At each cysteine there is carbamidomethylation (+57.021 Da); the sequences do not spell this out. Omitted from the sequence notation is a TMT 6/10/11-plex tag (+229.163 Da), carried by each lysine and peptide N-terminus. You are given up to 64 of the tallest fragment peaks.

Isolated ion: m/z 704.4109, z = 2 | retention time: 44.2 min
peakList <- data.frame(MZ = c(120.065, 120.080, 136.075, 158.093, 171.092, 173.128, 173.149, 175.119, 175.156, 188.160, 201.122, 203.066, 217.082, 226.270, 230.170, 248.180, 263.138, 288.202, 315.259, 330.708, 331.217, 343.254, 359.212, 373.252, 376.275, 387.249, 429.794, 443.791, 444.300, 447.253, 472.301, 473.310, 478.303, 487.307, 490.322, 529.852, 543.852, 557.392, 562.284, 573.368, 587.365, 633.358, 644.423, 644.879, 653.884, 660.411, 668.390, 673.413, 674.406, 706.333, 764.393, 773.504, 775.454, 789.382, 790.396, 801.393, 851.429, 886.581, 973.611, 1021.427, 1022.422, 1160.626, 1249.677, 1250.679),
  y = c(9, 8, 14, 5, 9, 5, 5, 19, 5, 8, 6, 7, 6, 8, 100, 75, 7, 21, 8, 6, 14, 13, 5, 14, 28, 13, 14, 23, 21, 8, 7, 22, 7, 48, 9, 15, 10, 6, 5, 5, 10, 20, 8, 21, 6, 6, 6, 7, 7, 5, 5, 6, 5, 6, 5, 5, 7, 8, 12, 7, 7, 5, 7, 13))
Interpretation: TIISMPCK
Estimated confidence: fairly confident
Modifications: only the fixed ones; Formula: C56[13C]8H112N12[15N]2O16S2; Theoretical neutral mass: 1406.8031 Da; Matched intensity: 25%; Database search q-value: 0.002; Protein's organism: Homo sapiens; Neutral mass: 1406.807 Da; Order taken from the database: P6-C7
Fragment matches:
230.17 intact tag
331.22 b1
376.28 y1
444.30 b2
633.36 y3
764.39 y4
775.45 b5
851.43 y5

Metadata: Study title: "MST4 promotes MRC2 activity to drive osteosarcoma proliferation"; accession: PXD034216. Material from Homo sapiens was analysed. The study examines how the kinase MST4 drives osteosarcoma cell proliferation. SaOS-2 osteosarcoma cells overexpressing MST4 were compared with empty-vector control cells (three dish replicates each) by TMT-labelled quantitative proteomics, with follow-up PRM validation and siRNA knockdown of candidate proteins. Sample conditions: strain: SaOS-2; material: osteosarcoma cells; tmt mix: MST4 overexpression and empty vector control, three replicates each. The digesting enzyme was trypsin. These are HCD spectra acquired on Orbitrap Fusion.